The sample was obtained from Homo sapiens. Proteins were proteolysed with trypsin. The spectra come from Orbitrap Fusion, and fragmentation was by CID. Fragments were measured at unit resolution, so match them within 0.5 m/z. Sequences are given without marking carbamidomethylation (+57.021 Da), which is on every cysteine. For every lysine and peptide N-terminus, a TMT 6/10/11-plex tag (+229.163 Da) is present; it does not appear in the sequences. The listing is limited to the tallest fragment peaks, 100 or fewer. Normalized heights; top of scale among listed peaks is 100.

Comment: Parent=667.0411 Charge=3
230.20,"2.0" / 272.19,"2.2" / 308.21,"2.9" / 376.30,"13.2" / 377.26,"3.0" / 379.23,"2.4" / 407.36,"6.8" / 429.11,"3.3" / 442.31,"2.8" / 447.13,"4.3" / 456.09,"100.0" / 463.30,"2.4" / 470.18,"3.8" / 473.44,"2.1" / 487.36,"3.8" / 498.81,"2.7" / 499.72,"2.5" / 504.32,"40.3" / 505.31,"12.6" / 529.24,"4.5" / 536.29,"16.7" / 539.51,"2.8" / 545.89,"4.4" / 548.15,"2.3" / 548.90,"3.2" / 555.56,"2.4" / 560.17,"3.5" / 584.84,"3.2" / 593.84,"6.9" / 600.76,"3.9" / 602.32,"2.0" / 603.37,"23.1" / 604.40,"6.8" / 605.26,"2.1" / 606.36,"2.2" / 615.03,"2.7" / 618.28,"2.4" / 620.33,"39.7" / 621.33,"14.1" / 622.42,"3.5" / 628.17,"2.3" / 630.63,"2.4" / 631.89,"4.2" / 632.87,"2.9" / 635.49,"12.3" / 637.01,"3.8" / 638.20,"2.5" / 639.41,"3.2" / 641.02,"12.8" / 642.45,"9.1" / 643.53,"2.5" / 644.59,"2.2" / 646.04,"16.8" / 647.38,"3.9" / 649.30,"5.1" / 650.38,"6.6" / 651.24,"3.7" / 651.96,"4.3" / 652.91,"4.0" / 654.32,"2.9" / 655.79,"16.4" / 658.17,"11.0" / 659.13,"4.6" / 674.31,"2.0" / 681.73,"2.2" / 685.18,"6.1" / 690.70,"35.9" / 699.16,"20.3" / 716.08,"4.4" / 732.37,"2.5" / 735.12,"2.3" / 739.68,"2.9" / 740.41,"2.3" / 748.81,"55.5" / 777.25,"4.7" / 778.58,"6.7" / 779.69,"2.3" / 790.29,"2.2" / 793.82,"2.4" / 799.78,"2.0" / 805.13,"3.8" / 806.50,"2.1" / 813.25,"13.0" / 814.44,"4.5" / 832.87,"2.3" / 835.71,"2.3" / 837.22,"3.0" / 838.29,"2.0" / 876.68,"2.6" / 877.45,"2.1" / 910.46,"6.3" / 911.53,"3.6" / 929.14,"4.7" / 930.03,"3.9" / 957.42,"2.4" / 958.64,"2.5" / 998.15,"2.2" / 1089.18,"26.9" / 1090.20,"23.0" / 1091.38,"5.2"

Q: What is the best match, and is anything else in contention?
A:
* YQVPPDCPPLVQK (near certain)

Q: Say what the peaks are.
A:
- y1, 376.30
- y1 isotope, 377.26
- y6 2+, 456.09
- y2, 504.32
- y2 isotope, 505.31
- y7 2+ or b7-H2O 2+, 536.29
- b3-H2O, 602.32
- y3, 603.37
- y3 isotope, 604.40
- b3, 620.33
- b3 isotope, 621.33
- b9 2+, 642.45
- y10 2+, 690.70
- b10 2+, 699.16
- b11 2+, 748.81